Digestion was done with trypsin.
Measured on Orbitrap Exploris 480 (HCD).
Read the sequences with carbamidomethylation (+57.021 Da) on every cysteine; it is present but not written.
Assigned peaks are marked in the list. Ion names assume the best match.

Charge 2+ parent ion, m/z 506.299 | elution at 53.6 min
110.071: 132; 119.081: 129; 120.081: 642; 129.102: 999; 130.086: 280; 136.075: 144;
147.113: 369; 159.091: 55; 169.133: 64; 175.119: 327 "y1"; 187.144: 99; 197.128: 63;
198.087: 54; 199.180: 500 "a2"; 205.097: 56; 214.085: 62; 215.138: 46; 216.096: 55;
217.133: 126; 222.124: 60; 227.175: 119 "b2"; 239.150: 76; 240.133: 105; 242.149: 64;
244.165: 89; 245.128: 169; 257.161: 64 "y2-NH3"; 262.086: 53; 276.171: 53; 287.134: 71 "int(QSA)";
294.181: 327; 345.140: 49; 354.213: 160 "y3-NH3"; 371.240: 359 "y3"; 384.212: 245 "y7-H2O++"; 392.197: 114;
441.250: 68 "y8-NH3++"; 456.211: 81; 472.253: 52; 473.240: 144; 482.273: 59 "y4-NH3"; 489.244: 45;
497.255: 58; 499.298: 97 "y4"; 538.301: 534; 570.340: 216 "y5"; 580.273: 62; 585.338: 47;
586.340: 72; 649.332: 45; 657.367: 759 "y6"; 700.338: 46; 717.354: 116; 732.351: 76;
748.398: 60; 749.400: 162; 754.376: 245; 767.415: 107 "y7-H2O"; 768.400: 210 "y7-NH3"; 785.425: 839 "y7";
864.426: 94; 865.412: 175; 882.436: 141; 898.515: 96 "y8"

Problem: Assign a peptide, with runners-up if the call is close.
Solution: LLQSAQPVR [99%]
Likely also present: KQSEPFFK [z=2] - 147.113 (y1) | 294.181 (y2) | 538.301 (y4) | 717.354 (b6) | 754.376 (y6) | 864.426 (b7) | 882.436 (y7)